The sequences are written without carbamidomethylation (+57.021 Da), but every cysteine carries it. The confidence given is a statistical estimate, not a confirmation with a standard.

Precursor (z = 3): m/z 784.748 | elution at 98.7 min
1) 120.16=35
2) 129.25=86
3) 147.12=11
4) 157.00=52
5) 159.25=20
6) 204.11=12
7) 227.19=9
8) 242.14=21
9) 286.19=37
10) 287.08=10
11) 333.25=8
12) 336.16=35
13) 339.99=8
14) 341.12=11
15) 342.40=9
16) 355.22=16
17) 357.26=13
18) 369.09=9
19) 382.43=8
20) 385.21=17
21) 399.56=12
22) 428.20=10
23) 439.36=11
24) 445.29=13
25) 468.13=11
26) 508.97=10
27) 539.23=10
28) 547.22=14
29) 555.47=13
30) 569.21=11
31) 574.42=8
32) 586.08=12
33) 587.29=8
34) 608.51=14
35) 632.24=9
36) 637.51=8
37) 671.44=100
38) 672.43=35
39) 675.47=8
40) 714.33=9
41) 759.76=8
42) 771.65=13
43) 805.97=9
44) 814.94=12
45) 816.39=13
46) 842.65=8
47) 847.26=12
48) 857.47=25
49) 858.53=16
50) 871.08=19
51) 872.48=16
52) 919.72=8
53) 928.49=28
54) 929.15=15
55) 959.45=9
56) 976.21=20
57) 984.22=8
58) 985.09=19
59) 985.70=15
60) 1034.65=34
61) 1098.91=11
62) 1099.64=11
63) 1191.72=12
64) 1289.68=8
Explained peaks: 120.16: imm(F), 129.25: a2 or y1-H2O, 147.12: y1, 157.00: b2, 204.11: y2, 286.19: b3, 336.16: y6^2+, 357.26: a4, 385.21: b4, 445.29: y4, 574.42: y5, 671.44: y6, 672.43: y6 isotope, 714.33: y12^2+, 771.65: y13^2+, 805.97: y14-H2O^2+, 814.94: y14^2+, 857.47: y7, 858.53: y7 isotope, 919.72: y16-NH3^2+, 1098.91: y19^2+, 1289.68: y11
First choice: GVEVLLLSDHVDAFWPEQLGK - 99%
PTMs: none
Molecular formula: C109H166N26O32
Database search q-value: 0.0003
Source protein: Chaperone protein HtpG (htpG, A9W1H7)
Residues: 448-468
Observed mass: 2351.222 Da
Residues the ladder does not order: G1-V2, V11-F14, Q18-L19

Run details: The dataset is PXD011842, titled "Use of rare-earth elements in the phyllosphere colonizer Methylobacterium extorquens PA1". The sample derives from Methylorubrum extorquens PA1. Sample details: strain: PA1; material: bacterial cells. Digestion: trypsin. Setup: Orbitrap Fusion, HCD. MS2 resolution: low (0.5 m/z tolerance).